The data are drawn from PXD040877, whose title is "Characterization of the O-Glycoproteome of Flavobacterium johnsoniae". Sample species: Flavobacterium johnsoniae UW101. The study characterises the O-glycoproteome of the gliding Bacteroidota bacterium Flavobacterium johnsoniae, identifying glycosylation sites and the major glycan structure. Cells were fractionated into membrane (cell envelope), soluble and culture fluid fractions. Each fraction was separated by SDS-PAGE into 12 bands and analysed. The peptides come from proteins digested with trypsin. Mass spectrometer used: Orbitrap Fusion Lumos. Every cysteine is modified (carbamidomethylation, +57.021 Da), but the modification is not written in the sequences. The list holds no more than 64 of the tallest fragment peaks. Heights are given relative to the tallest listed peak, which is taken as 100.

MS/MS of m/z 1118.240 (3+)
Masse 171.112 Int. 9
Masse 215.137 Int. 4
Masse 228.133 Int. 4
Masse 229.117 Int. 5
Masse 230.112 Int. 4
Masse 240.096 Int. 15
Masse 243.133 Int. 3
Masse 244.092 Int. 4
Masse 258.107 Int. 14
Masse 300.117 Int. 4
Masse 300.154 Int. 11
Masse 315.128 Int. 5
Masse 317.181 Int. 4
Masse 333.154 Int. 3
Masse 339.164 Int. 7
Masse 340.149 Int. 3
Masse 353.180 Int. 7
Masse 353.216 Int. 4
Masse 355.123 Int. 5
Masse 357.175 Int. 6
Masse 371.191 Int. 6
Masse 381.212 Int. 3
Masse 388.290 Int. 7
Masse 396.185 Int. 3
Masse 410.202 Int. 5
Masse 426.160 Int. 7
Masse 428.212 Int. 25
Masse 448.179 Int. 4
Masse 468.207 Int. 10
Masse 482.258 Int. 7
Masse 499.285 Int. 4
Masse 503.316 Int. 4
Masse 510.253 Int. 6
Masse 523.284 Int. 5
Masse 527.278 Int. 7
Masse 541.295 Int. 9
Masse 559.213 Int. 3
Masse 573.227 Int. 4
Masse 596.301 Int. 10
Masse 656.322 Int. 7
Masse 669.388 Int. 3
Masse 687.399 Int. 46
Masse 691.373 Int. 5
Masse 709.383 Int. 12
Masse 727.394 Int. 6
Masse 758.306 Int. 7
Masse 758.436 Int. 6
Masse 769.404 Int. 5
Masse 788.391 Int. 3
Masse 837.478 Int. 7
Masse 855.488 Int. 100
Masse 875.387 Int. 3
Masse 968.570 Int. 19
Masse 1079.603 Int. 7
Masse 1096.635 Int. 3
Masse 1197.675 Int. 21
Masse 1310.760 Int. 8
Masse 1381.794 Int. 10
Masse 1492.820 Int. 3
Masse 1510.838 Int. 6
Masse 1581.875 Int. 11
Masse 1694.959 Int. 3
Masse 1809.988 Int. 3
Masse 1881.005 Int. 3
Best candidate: GLEQVEIQAGDAFNADIAEAITQIPAPSDKLK
Probability: 0.99
Chemical formula: C147H238N38O51
Protein: Protein GrpE (grpE, A5F9S4)
Residues: 134-165
Organism: Flavobacterium johnsoniae
Precursor neutral mass: 3351.698 Da
Fragment annotation: y3 (388.290), y4 (503.316), y6 (687.399), y7 (758.436), y8 (855.488), y9 (968.570), y10 (1096.635), y11 (1197.675), y12 (1310.760), y13 (1381.794), y14 (1510.838), y15 (1581.875), y16 (1694.959), y17 (1809.988), y18 (1881.005), b2 (171.112), b3 (300.154), b4 (428.212), b5 (527.278), b6 (656.322), b7 (769.404), y6-H2O (669.388), y8-H2O (837.478), y10-NH3 (1079.603), y14-H2O (1492.820), b4-H2O (410.202), b5-NH3 (510.253), a5 (499.285), int(IT) (215.137), int(QV) (228.133), int(VE) (229.117), int(TQ) (230.112), int(EQ-H2O) (240.096), int(LE) (243.133), int(AGD) (244.092), int(EQ) (258.107), int(PSD) (300.117), int(AGDA) (315.128), int(AFN) (333.154), int(EQV-H2O) (339.164), int(PAPS) (353.180), int(EQV) (357.175), int(LEQ) (371.191), int(DAFN) (448.179), int(PAPSD) (468.207), int(PSDKL) (541.295), int(PAPSDK) (596.301)